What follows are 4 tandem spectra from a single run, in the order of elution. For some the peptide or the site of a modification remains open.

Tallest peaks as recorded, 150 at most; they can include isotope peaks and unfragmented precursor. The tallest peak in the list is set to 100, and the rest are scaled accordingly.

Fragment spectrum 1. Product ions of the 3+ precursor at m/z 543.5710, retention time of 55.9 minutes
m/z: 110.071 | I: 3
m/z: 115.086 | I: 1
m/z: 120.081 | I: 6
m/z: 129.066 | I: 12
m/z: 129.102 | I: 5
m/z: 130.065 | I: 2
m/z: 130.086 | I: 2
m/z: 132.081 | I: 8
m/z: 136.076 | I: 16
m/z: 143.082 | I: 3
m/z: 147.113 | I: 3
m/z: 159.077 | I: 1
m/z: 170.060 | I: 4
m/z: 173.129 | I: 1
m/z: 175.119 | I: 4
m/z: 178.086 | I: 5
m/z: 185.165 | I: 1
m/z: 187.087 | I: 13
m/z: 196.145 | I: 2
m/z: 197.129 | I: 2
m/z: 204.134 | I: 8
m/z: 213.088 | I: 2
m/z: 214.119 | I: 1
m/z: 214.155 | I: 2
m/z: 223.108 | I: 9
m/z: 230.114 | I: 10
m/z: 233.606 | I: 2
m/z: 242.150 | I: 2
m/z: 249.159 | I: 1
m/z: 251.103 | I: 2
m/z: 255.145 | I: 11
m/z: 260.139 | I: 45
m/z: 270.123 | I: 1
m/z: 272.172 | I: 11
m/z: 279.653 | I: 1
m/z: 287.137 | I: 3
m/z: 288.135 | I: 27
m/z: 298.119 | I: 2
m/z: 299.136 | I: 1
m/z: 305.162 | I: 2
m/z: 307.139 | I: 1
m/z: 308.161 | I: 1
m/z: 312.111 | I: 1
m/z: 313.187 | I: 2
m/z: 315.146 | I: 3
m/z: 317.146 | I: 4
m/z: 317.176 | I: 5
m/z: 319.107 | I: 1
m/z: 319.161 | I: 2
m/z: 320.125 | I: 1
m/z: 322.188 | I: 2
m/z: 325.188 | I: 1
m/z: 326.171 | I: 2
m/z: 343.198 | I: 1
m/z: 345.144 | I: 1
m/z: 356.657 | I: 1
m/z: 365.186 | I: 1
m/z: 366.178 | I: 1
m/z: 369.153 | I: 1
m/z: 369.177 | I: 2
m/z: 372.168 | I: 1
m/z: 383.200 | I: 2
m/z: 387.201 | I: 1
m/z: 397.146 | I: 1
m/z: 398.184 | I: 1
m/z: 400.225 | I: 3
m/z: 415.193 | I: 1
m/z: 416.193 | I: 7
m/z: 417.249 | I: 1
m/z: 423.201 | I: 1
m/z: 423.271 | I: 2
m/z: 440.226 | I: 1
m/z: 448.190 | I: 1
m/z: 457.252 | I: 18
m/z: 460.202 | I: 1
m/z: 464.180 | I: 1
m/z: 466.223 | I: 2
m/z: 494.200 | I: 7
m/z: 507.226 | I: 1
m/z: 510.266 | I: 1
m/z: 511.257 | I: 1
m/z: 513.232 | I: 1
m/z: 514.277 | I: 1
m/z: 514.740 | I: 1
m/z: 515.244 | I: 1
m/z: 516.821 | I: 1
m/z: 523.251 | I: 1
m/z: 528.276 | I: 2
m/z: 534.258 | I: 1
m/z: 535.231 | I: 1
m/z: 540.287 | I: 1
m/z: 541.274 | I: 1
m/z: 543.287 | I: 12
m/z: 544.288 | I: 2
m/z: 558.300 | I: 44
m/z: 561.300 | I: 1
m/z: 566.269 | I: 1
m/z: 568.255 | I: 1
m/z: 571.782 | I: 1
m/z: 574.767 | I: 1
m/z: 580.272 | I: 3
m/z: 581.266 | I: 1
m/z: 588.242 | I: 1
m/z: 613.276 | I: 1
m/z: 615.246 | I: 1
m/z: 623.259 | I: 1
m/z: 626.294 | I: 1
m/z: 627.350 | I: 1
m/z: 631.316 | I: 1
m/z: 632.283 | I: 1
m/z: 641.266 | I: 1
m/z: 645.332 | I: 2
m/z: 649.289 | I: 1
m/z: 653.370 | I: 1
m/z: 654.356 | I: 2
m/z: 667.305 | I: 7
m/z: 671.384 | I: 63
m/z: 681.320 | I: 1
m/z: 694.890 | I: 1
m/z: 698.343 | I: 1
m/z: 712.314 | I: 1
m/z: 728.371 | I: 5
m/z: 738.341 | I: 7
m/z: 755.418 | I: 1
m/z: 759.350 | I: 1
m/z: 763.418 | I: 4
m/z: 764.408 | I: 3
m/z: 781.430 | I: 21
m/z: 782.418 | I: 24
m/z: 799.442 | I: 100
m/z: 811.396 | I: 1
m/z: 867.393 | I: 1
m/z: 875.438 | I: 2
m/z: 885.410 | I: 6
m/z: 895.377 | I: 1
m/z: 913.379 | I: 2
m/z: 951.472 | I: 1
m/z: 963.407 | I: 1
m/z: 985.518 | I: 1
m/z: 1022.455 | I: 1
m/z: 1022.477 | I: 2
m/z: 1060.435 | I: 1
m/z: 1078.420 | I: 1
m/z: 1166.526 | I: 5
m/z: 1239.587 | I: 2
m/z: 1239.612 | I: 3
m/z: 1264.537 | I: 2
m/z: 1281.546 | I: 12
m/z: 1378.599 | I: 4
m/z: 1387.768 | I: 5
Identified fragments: imm(Y) 136.08, y13 1281.55, a2 223.11, y2 204.13, y8 738.34, y7 667.31, imm(F) 120.08, y9 885.41, y1-H2O 129.10, y12 1166.53, y14 1378.60, y1 147.11, y6 580.27, imm(H) 110.07, b2 251.10, y10 1022.48, y3 319.16, y1-NH3 130.09, y5 523.25, y9-H2O 867.39, y7-H2O 649.29
Putative peptide: YSPN[+0.9840]GSHFASGGFDGK
Match confidence: very likely
Could also be: -

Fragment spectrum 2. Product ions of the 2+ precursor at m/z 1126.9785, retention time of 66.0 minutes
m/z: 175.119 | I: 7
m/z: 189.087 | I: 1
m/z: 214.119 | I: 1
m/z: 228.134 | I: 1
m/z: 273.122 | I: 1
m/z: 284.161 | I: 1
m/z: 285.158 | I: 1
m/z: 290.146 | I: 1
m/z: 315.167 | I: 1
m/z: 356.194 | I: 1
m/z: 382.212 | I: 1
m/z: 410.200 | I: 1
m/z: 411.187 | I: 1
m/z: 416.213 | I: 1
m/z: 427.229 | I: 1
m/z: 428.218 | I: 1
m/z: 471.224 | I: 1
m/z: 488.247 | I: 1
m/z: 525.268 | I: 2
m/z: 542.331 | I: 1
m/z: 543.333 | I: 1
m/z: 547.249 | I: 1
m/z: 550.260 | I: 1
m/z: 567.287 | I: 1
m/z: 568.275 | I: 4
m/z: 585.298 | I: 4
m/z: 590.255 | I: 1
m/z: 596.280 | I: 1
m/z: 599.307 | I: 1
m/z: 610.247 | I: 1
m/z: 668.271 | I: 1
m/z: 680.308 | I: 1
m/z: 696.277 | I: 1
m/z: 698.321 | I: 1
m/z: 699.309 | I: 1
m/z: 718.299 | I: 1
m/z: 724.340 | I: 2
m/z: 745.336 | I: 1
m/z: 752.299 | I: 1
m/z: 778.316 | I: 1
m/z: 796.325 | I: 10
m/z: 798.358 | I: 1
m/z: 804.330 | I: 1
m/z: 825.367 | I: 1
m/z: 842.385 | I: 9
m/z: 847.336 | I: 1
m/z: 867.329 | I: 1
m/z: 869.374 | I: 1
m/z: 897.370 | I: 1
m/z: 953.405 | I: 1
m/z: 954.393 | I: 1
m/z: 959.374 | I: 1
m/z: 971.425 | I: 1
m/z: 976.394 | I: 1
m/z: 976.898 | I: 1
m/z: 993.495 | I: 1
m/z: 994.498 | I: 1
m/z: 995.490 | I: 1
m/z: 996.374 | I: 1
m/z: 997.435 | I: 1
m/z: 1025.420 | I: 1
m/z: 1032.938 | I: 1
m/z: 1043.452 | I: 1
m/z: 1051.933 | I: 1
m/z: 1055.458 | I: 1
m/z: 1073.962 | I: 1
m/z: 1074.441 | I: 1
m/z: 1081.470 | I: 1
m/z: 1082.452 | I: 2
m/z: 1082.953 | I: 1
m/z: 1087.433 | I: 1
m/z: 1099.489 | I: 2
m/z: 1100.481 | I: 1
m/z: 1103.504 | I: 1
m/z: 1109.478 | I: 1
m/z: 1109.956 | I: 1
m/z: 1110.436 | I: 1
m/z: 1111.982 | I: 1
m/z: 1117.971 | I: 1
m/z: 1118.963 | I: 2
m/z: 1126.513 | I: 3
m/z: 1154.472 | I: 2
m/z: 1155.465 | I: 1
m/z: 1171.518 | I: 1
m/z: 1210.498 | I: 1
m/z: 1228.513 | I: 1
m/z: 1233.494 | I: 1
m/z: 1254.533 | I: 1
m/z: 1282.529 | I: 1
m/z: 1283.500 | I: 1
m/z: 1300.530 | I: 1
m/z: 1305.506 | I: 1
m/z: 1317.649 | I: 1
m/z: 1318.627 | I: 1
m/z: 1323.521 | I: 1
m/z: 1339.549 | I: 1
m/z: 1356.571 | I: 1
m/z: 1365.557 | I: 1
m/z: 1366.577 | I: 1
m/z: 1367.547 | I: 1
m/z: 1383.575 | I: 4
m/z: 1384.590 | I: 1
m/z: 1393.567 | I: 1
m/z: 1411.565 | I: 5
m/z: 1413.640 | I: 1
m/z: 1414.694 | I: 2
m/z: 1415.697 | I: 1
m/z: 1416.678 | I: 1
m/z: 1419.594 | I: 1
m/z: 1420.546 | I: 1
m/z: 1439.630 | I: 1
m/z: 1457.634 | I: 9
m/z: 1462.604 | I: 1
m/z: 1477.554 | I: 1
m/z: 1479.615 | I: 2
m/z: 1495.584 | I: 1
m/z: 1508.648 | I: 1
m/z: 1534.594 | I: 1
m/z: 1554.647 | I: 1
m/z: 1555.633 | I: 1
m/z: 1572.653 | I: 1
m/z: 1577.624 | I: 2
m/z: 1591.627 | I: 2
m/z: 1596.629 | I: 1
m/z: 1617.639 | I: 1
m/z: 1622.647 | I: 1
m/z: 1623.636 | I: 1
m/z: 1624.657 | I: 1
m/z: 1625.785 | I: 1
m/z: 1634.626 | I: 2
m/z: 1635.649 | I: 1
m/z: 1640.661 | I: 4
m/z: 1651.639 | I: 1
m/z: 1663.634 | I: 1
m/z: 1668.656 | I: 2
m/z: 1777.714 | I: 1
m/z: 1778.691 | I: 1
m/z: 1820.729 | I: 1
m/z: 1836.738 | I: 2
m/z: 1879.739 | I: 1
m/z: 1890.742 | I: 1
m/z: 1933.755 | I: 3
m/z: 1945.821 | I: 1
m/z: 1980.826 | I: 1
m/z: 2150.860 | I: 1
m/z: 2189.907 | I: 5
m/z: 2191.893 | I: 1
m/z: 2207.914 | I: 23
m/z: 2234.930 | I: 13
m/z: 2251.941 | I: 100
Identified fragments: b7 796.33, y12 1457.63, y7 842.39, y1 175.12, b12 1411.57, a12 1383.58, a14 1640.66, y5 585.30, y5-NH3 568.28, y16-H2O 1933.76, b14 1668.66, y13-NH3 1577.62, b10 1154.47, y9 1099.49, y14-NH3 1634.63, y9-NH3 1082.45, y16++ 976.39, y11-NH3 1339.55, a12 isotope 1384.59, b11 1282.53, internal PPTD 411.19, b3-H2O 284.16, y8 971.43, y9-H2O 1081.47, y2 290.15, b12-H2O 1393.57, b2 189.09, b4 416.21, y15-NH3 1820.73, internal SIN 315.17, precursor-H2O++ 1117.97, b7-H2O 778.32, y4-NH3 471.22, a11 1254.53, b8 897.37, y5-H2O 567.29, b9 1025.42, y8-H2O 953.41, y11 1356.57, y12-H2O 1439.63, y4 488.25, a8 869.37, y17++ 1032.94, internal PC[+57.0215]PPTD 668.27, y6 745.34, y8-NH3 954.39, y2-NH3 273.12, y16++ isotope 976.90, a9 997.44, y10 1228.51, b17-H2O 1945.82, b10 isotope 1155.47
Putative peptide: TSINWGDTQEQEPC[+57.0215]PPTDR plus a sodium ion in place of a proton (+21.982 Da), site not determined
Match confidence: toss-up
Could also be: -

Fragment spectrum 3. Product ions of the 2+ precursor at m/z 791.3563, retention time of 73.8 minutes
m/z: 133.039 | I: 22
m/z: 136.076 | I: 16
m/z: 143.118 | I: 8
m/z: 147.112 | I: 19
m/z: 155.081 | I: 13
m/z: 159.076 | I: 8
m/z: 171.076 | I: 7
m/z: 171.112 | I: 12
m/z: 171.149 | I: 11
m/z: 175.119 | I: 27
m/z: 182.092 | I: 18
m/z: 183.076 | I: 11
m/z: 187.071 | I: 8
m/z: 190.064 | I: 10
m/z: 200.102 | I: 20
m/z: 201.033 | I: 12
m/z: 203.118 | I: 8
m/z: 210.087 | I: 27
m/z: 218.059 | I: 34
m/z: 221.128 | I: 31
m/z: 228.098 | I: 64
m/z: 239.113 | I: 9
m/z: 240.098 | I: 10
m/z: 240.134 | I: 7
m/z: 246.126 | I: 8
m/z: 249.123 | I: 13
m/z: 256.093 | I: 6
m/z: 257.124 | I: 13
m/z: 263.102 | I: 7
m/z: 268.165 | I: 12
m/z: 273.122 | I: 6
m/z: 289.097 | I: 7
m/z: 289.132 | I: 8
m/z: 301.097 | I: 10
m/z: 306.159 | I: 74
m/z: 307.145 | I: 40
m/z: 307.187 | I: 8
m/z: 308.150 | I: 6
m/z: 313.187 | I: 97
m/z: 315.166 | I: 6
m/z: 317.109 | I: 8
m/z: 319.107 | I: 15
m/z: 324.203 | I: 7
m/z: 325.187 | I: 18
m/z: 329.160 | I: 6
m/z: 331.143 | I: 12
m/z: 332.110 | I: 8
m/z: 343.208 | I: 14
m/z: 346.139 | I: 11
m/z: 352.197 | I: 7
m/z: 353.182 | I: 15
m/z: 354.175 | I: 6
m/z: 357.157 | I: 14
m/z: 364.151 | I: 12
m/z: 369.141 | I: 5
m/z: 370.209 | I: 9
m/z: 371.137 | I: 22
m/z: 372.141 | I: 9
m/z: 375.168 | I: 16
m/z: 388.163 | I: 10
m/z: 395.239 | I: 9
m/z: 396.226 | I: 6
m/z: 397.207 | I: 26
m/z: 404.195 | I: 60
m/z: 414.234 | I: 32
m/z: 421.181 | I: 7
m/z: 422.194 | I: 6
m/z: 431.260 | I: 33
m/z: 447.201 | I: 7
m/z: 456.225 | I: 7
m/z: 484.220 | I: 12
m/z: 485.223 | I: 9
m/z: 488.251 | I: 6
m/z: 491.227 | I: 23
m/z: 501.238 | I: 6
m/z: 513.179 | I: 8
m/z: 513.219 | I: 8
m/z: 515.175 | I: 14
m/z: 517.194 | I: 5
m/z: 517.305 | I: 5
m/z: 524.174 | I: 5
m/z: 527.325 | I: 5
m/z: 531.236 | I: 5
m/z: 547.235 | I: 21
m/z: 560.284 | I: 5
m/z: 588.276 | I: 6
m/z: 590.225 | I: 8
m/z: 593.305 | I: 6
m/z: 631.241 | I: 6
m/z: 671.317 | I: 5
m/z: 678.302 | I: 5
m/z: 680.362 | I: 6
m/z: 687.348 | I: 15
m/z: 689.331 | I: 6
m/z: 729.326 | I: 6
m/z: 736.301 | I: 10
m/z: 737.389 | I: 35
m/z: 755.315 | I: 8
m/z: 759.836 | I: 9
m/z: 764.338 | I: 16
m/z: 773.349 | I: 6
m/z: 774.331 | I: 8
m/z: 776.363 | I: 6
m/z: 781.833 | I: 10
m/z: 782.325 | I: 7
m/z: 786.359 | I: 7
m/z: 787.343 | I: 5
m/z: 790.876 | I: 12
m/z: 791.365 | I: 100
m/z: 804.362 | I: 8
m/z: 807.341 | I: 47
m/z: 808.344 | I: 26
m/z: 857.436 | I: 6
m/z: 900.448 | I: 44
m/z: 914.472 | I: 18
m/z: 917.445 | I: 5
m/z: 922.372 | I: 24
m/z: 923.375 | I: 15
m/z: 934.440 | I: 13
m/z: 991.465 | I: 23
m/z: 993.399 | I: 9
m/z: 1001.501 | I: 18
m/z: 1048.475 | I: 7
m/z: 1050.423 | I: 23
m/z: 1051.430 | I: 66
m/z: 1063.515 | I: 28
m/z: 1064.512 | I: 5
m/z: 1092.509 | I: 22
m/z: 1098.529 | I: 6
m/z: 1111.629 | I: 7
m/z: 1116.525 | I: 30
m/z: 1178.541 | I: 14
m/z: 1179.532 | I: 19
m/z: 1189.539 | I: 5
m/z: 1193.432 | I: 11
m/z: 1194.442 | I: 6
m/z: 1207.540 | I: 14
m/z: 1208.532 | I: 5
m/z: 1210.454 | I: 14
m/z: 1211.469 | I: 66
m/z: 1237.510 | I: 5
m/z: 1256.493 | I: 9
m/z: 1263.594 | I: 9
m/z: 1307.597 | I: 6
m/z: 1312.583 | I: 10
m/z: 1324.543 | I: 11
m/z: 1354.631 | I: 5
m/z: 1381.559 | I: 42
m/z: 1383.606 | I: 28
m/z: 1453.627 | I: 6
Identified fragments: y8 900.45, y7 737.39, y9 1063.52, y1 175.12, imm(Y) 136.08, y10 1178.54, precursor-H2O++ 781.83, a2 159.08, b2 187.07, precursor-NH3++ 782.33, b3-H2O 256.09, y11 1307.60, y6 680.36, y5 517.31, y9 isotope 1064.51
Putative peptide: DASEDYYGYTGALR with an M+1 precursor
Match confidence: likely
Could also be: -

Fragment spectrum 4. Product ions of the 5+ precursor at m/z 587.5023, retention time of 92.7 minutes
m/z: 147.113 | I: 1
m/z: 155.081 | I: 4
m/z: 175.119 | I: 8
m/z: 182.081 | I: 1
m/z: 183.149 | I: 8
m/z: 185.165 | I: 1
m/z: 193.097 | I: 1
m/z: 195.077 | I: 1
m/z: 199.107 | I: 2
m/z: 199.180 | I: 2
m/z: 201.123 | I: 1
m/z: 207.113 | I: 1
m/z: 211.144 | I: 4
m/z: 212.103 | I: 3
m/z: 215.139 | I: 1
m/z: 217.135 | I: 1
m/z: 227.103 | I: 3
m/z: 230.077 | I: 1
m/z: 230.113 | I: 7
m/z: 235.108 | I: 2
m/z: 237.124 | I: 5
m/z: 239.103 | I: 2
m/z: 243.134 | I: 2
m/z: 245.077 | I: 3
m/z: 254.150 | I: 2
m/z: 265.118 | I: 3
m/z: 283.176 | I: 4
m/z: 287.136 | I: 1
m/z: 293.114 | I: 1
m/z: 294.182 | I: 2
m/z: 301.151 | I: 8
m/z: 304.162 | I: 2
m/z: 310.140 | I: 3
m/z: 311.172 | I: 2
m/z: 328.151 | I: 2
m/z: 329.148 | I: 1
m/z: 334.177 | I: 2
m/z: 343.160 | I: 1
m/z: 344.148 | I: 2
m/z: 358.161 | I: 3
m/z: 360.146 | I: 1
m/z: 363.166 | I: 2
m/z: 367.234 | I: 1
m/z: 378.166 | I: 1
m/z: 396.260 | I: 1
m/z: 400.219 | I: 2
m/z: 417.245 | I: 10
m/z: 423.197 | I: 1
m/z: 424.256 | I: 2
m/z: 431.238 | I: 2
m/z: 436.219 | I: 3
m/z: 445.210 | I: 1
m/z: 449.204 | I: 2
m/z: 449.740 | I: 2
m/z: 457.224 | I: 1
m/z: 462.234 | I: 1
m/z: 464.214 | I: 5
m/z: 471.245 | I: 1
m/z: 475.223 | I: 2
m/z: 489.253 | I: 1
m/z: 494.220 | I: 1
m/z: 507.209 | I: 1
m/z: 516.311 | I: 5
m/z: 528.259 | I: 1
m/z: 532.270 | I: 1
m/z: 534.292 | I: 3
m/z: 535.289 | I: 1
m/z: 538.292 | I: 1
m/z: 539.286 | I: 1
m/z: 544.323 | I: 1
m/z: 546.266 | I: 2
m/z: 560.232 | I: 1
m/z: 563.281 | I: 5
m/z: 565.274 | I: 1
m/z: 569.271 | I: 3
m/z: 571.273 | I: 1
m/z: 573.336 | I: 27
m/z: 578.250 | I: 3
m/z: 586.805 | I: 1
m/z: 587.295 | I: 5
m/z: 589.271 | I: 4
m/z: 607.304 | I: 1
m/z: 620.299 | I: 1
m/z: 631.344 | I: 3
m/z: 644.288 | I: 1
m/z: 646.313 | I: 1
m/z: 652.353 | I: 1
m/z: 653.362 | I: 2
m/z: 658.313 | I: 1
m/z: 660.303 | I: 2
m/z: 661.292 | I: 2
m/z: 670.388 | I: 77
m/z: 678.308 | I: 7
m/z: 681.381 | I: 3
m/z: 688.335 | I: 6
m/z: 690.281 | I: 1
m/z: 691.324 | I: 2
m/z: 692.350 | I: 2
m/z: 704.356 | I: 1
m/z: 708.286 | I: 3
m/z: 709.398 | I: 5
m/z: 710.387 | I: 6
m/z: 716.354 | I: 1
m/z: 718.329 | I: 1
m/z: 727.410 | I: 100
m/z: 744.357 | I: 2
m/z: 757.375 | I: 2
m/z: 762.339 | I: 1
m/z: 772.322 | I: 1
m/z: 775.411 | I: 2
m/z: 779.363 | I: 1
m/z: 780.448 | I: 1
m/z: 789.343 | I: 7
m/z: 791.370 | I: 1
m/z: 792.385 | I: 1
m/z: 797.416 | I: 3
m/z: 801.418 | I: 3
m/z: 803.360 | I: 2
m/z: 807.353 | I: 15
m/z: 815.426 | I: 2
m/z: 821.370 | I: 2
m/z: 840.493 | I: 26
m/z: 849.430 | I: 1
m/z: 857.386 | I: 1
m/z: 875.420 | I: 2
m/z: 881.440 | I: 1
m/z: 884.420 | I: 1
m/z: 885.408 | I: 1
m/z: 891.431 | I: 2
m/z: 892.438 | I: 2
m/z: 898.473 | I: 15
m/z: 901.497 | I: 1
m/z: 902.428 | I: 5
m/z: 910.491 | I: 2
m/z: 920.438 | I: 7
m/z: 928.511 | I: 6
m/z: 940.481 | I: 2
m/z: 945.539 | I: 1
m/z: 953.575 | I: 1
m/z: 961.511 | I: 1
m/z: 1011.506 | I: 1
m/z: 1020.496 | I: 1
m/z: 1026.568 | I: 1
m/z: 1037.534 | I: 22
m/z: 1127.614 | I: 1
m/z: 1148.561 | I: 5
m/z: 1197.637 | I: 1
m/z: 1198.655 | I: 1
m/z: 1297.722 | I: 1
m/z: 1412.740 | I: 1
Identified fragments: y8 1037.53, b6-H2O 710.39, b8 928.51, y9-H2O 1148.56, b4 534.29, b7-H2O 797.42, b5 631.34, y5 681.38, b7 815.43, y3 431.24, y7 940.48, y2 294.18, y7-NH3++ 462.23, y1 147.11, y4 544.32, y6 780.45
Putative peptide: KIYEPPSLPETFVTYEPC[+57.0215]VHLHFK with an M+2 precursor
Match confidence: very likely
Could also be: -

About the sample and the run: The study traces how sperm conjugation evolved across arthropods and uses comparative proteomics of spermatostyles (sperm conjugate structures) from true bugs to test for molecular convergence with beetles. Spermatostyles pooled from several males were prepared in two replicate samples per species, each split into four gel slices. Sample conditions: organism: Cuerna striata; material: spermatostyles (pooled from several males); extract: SDS-PAGE gel slice, in-gel tryptic digest; fraction: gel slice 2. Cleaved with trypsin. Note that the instrument was Orbitrap Fusion Lumos.